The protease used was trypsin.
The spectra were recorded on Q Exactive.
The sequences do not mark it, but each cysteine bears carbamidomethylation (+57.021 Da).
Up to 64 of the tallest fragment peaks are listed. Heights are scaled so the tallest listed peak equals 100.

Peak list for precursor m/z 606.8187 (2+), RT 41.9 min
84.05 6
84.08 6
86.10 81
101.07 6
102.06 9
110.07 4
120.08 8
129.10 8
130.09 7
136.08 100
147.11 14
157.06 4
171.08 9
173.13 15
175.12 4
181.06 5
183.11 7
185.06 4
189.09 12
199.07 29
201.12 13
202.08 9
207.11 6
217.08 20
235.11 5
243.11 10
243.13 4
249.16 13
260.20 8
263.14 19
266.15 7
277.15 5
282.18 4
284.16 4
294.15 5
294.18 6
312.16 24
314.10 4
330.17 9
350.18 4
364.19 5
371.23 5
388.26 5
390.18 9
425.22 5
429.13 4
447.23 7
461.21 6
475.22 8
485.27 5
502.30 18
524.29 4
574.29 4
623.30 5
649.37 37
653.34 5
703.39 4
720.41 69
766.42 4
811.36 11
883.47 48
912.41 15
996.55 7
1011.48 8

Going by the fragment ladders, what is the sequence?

Neutral precursor mass: 1211.623 Da, from m/z 606.8187 at charge 2+.

Series: y; read from: C-terminus; start: water plus a proton (19.018):
y1 147.11: +128.09 = K
y2 260.20: +113.09 = L/I
y3 388.26: +128.06 = Q
y4 502.30: +114.04 = N
y5 649.37: +147.07 = F
y6 720.41: +71.04 = A
y7 883.47: +163.06 = Y
y8 996.55: +113.08 = L/I
Taking the last y ion from MH+ leaves 216.08 = a gap (could be D + T, or E + S, in either order)

b series, N-terminal residue first, counted from a proton (1.007):
b2 217.08: +216.07 = a gap (could be D + T, or E + S, in either order)
b3 330.17: +113.09 = L/I

Putting the steps together: [216.07 Da]LYAFNQLK. This is not a full sequence. Mass does not tell L from I, so L stands for either.

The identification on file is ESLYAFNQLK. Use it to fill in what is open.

216.07 = ES (calculated 216.075)
Peptide mass: 1211.619 Da (calculated).

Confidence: confident, 99%
Explained peaks:
136.08  immonium Y
86.10  immonium L/I
720.41  y6
883.47  y7
649.37  y5
199.07  b2-H2O
312.16  b3-H2O
217.08  b2
502.30  y4
173.13  internal SL-CO
147.11  y1
249.16  internal LY-CO
201.12  internal SL
189.09  a2
243.11  internal NQ
102.06  a1
390.18  internal FNQ
330.17  b3
475.22  b4-H2O
260.20  y2
120.08  immonium F
129.10  y1-H2O
183.11  internal SL-H2O
130.09  y1-NH3
996.55  y8
461.21  internal AFNQ
84.05  immonium E-H2O
84.08  immonium K-NH3
207.11  internal YA-CO
101.07  immonium Q
371.23  y3-NH3
364.19  internal SLY
388.26  y3
235.11  internal YA
485.27  y4-NH3
277.15  internal LY